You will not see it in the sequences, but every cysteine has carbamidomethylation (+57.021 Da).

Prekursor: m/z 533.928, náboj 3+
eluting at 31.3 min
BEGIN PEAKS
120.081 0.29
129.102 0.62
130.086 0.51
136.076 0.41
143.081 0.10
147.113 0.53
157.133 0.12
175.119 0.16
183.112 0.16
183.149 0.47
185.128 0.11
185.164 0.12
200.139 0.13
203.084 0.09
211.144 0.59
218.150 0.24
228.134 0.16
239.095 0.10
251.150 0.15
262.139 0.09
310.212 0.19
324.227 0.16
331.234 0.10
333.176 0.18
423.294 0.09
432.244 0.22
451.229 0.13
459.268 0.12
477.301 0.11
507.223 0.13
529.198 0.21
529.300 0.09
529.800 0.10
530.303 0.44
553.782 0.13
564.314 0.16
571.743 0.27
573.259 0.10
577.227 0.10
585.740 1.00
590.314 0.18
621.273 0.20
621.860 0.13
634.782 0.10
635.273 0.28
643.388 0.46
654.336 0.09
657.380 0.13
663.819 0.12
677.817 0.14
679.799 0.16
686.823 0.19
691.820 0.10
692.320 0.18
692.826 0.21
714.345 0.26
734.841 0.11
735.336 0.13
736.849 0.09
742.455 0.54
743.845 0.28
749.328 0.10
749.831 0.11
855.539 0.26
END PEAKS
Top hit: LNNLGSEGAFEVLAK with a calcium ion in place of two protons (+37.947 Da) (unlocalised) (prob. 40%); alternatively something else (prob. 60%)
Precursor neutral mass: 1598.762 Da
Annotation:
BEGIN PEAKS
120.081 0.29 Imm-F
129.102 0.62 y1-H2O
130.086 0.51 y1-NH3
136.076 0.41 ?
143.081 0.10 ?
147.113 0.53 y1
157.133 0.12 ?
175.119 0.16 ?
183.112 0.16 ?
183.149 0.47 ?
185.128 0.11 ?
185.164 0.12 ?
200.139 0.13 a2
203.084 0.09 ?
211.144 0.59 ?
218.150 0.24 y2
228.134 0.16 b2
239.095 0.10 ?
251.150 0.15 ?
262.139 0.09 ?
310.212 0.19 ?
324.227 0.16 ?
331.234 0.10 y3
333.176 0.18 ?
423.294 0.09 ?
432.244 0.22 ?
451.229 0.13 ?
459.268 0.12 ?
477.301 0.11 ?
507.223 0.13 ?
529.198 0.21 ?
529.300 0.09 ?
529.800 0.10 ?
530.303 0.44 ?
553.782 0.13 ?
564.314 0.16 ?
571.743 0.27 ?
573.259 0.10 y11(2+)
577.227 0.10 ?
585.740 1.00 ?
590.314 0.18 ?
621.273 0.20 ?
621.860 0.13 ?
634.782 0.10 ?
635.273 0.28 ?
643.388 0.46 ?
654.336 0.09 ?
657.380 0.13 ?
663.819 0.12 ?
677.817 0.14 y13-H2O(2+)
679.799 0.16 ?
686.823 0.19 y13(2+)
691.820 0.10 ?
692.320 0.18 ?
692.826 0.21 ?
714.345 0.26 ?
734.841 0.11 y14-H2O(2+)
735.336 0.13 y14-NH3(2+)
736.849 0.09 ?
742.455 0.54 ?
743.845 0.28 y14(2+)
749.328 0.10 ?
749.831 0.11 ?
855.539 0.26 ?
END PEAKS

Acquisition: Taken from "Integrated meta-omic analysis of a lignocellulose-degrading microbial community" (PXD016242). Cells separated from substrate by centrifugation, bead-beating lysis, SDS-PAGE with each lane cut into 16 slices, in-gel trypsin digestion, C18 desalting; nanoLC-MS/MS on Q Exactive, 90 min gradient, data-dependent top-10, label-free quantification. Experimental condition: organism: SEM1b microbial consortium (Ruminiclostridium thermocellum, Coprothermobacter proteolyticus, Methanothermobacter thermautotrophicus and others); material: cells from culture; medium: spruce cellulose medium; time: 13 h. Digested with trypsin. MS instrument: Q Exactive | fragmentation: HCD.